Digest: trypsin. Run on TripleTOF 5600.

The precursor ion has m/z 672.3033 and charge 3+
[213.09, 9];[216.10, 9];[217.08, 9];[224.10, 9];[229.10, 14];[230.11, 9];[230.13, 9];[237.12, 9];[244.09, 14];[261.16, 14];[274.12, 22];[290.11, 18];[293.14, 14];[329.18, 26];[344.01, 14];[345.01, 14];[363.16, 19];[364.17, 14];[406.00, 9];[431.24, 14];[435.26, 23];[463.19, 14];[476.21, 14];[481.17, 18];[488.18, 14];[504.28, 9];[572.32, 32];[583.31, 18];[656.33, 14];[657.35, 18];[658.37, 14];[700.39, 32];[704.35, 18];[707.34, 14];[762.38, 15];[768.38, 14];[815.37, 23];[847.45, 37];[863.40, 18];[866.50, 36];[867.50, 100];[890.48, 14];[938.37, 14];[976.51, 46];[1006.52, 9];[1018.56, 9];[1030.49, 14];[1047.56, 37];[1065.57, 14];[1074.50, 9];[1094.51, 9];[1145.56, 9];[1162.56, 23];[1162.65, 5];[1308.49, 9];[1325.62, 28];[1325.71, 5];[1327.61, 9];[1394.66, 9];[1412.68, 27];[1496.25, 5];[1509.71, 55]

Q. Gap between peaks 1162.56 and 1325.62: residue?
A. Here the gap is 163.06, a match for tyrosine (Y) with its residue mass of 163.06.

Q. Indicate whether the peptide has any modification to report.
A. Modifications to report: none.

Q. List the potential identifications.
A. GMTSEPSYDAEFQHFLR (very high)

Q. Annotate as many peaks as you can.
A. 435.26 (y3+), 572.32 (y4+), 700.39 (y5+), 847.45 (y6+), 976.51 (y7+), 1162.56 (y9+), 1325.62 (y10+), 1412.68 (y11+), 1509.71 (y12+), 863.40 (y14++), 290.11 (b3+), 1030.49 (y8-NH3+), 1394.66 (y11-H2O+), 488.18 (b5-H2O+), 476.21 (int(AEFQ))